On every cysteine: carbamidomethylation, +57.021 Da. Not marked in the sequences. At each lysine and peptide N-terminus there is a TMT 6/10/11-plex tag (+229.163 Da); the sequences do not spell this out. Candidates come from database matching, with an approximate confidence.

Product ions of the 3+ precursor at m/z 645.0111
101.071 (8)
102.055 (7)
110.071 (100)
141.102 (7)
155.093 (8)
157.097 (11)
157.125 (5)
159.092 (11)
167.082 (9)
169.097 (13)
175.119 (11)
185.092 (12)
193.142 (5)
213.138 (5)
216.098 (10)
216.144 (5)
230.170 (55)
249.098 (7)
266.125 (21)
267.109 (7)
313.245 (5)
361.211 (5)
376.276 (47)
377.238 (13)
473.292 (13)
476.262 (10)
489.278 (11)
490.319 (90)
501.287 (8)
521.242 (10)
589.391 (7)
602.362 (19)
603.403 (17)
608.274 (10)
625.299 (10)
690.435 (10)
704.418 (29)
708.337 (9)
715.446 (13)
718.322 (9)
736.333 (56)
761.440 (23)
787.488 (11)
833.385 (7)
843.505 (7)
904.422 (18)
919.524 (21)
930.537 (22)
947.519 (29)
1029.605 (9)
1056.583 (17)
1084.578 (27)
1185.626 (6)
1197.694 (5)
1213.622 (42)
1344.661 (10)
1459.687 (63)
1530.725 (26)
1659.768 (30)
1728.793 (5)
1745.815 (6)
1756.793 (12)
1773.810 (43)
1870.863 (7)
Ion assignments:
736.333  b4
230.170  whole tag
930.537  y8
602.362  y5
904.422  b6
715.446  y6
489.278  y4
175.119  y1
521.242  b2
608.274  b3
708.337  a4
1029.605  y9
718.322  b4-H2O
101.071  Q immonium
833.385  b5
843.505  y7
1197.694  y11
361.211  b1
Ranking:
- MCSQPAVSQLLSNIR (99%)
PTMs: only the fixed ones
Error: -0.5 ppm
Share of listed intensity explained: 24%
From protein: Ubiquitin conjugation factor E4 B (UBE4B, O95155)
Taxon: Homo sapiens
Precursor neutral mass: 1932.011 Da
Residues the ladder does not order: S12-I14

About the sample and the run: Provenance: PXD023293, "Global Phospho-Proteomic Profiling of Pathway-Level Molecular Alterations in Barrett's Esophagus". Species: Homo sapiens. The proteins were cleaved with trypsin. The mass spectrometer was Q Exactive HF-X. Peaks come from MaxQuant's processed lists, in which most multiply charged fragments are given as 1+.